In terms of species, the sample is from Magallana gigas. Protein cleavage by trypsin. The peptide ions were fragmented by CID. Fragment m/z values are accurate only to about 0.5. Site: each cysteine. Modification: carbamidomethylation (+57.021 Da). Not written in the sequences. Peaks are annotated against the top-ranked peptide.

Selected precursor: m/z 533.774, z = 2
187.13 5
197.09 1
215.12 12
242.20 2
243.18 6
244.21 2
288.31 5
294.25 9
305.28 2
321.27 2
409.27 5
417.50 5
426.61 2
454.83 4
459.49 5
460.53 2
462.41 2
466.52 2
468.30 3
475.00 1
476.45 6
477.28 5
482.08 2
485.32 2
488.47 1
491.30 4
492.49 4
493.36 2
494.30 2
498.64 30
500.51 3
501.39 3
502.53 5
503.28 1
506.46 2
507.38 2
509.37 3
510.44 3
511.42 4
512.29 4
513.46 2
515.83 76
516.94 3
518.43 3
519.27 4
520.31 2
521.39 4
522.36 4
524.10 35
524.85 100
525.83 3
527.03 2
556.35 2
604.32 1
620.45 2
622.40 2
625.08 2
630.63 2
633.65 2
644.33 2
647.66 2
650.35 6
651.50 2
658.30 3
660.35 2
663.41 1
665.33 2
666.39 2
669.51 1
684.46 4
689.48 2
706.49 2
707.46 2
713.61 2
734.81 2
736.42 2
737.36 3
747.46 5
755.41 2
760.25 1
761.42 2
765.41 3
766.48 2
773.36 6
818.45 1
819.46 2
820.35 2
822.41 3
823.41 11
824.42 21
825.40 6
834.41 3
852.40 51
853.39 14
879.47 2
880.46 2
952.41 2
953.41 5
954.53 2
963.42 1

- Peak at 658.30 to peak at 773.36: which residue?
  That is a gap of 115.06, so it matches aspartate (D) (residue mass 115.03).

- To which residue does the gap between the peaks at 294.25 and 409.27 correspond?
  Observed 115.02, residue mass 115.03, matched to aspartate (D).

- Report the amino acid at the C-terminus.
  K (lysine).

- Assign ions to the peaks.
  294.25 y2 +FK, 409.27 y3 +D, 650.35 y5 +IQ, 765.41 y6 +D, 852.40 y7 +S, 953.41 y8 +T, 215.12 b2 +LT, 658.30 b6, 773.36 b7 +D, 519.27 y4-H2O, 747.46 y6-H2O, 834.41 y7-H2O, 187.13 a2, 524.85 parent-H2O²⁺, 651.50 y5 isotope, 766.48 y6 isotope, 853.39 y7 isotope, 954.53 y8 isotope

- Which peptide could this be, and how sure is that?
  LTSDIQDFK
Confidence in the match: 0.99

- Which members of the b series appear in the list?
  b2, b6 and b7.

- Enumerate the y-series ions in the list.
  y2, y3, y5, y6, y7 and y8.

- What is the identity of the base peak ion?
  m/z 524.85 is parent-H2O²⁺: the whole peptide after loss of water.